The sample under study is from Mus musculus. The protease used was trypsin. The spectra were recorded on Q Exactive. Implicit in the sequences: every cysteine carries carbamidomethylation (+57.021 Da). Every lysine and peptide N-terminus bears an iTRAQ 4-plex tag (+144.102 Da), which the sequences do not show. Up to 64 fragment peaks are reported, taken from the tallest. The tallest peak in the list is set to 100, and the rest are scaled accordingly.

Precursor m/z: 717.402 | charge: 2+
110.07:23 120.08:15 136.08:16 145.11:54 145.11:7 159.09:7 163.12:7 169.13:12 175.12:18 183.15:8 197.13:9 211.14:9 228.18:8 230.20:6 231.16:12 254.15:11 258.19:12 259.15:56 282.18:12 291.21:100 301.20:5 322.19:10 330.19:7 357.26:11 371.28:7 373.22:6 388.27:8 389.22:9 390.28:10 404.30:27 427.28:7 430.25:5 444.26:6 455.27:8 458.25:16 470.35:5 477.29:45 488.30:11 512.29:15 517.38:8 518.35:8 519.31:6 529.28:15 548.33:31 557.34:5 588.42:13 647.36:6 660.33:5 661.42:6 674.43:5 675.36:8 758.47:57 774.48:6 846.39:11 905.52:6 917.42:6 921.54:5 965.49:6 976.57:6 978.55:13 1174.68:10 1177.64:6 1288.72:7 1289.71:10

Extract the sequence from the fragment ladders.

The neutral mass calculated from the precursor m/z 717.402 and charge 2+ is 1432.789 Da.

Starting from water plus a proton (19.018), the y series reads from the C-terminus:
y1 291.21: +272.19 = K(+144.10)
y2 404.30: +113.09 = L/I
y3 517.38: +113.08 = L/I
y4 588.42: +71.04 = A
y ion 774.48: +186.06 = tentatively W, or A + D, or E + G, order unknown
y ion 905.52: +131.04 = M
y ion 976.57: +71.05 = A
Step from the last y ion to MH+: 457.23 = an unresolved gap

b ladder, starting at 1.007 for a proton, read from the N-terminus:
b1 259.15: +258.14 = N with the terminal +144.10
b2 330.19: +71.04 = A
b3 458.25: +128.06 = Q
b4 529.28: +71.03 = A
b5 660.33: +131.05 = M
b ion 846.39: +186.06 = tentatively W, or A + D, or E + G, order unknown
b ion 917.42: +71.03 = A
Step from the last b ion to MH+ less water: 498.37 = an unresolved gap

That gives NAQAM[186.06]ALLK; these steps do not settle the rest. Leu and Ile weigh the same, so both are written L.

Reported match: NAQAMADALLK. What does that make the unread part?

186.06: AD, 186.064 by calculation
Peptide mass: 1432.795 Da (calculated).

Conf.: confident
Peak identities:
145.11	whole tag
231.16	a(1)
259.15	b(1)
291.21	y(1)
330.19	b(2)
404.30	y(2)
430.25	a(3)
444.26	y(7)-H2O 2+
458.25	b(3)
517.38	y(3)
529.28	b(4)
588.42	y(4)
660.33	b(5)
774.48	y(6)
846.39	b(7)
905.52	y(7)
917.42	b(8)
976.57	y(8)